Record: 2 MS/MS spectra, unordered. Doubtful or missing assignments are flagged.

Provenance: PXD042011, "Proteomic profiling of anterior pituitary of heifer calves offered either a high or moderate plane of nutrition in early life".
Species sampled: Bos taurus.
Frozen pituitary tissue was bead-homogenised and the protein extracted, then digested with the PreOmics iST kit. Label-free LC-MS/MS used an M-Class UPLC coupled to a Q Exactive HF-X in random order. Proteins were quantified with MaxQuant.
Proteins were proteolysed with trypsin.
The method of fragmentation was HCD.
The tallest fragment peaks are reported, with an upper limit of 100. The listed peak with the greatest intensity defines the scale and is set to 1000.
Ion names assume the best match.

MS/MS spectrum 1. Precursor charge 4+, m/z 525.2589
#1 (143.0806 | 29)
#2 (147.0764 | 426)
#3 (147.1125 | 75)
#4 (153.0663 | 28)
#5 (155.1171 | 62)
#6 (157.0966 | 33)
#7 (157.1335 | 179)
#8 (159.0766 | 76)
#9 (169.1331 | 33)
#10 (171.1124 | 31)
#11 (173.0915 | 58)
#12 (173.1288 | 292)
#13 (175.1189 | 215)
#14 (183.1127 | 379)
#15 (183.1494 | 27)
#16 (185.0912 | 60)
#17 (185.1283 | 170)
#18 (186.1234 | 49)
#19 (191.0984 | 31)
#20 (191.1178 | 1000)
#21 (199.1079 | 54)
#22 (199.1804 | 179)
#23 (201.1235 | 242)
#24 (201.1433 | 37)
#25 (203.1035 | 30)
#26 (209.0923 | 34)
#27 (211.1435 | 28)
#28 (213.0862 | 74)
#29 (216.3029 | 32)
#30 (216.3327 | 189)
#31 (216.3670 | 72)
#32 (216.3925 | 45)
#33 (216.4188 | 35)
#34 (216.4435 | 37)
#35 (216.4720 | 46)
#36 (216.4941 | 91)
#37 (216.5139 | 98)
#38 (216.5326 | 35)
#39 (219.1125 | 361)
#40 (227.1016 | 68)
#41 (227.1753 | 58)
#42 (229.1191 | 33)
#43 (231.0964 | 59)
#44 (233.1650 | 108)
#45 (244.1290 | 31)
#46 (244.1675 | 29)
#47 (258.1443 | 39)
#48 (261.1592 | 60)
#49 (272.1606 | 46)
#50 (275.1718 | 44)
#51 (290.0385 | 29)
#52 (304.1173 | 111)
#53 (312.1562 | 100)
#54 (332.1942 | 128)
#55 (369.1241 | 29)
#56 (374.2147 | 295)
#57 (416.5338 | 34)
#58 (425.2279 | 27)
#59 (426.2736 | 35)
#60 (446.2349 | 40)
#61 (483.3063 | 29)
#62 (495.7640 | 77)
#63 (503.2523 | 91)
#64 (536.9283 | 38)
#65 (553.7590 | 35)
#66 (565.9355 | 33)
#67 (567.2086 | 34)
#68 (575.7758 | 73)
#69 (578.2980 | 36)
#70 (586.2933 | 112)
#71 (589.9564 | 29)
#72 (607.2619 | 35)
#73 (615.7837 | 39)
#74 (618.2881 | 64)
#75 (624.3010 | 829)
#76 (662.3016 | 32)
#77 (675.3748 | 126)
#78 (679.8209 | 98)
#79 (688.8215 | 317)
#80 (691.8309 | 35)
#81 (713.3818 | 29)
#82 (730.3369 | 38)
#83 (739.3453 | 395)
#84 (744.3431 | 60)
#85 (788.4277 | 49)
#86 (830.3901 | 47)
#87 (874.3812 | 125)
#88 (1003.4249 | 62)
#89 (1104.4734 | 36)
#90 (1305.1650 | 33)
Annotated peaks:
y1 147.0764
a2 191.1178
b2 219.1125
y2-NH3 258.1443
LAS internal 272.1606
y2 275.1718
b3 332.1942
y4 446.2349
y5 503.2523
y14+++ 536.9283
y15+++ 565.9355
y6 618.2881
y12++ 691.8309
Putative peptide: AFLASPEHM(+15.99)NRPIN(+0.98)GNGKQ
ID confidence: low, 60%
Not ruled out: AFLASPEHMNRP(+15.99)IN(+0.98)GNGKQ, very low, 30%
Localization is not certain.
Taxon: Bos taurus | Measured neutral mass: 2097.006 Da

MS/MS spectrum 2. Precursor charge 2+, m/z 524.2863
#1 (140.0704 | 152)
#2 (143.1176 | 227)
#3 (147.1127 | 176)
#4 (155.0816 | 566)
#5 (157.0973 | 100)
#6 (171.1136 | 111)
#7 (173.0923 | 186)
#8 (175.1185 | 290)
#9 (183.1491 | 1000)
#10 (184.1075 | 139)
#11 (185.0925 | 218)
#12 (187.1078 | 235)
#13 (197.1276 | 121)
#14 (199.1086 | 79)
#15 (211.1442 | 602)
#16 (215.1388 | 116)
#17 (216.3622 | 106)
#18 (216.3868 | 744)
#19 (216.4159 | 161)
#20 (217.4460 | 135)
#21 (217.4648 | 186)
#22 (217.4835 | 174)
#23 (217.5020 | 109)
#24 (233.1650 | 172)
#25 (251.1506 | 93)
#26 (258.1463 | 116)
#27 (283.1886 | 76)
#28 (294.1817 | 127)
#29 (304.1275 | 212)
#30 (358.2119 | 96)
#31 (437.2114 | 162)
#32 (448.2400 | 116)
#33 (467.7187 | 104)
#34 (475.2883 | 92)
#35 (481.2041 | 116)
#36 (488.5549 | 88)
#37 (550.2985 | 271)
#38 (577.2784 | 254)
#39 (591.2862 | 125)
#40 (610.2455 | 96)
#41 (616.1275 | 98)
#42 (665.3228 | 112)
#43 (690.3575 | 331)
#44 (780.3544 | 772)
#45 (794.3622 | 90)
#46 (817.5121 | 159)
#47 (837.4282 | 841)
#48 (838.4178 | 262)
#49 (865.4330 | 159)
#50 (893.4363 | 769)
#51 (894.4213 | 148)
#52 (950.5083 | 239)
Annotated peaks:
y1 175.1185
a2 183.1491
b2 211.1442
b3 358.2119
y3 448.2400
y4 577.2784
y5 690.3575
y6 837.4282
y7 950.5083
Putative peptide: PLFLELC(+57.02)R
ID confidence: moderate, 80%
Not ruled out: PLFMGVVER, very low, 20%
Different peptides fit this precursor.
Measured neutral mass: 1046.558 Da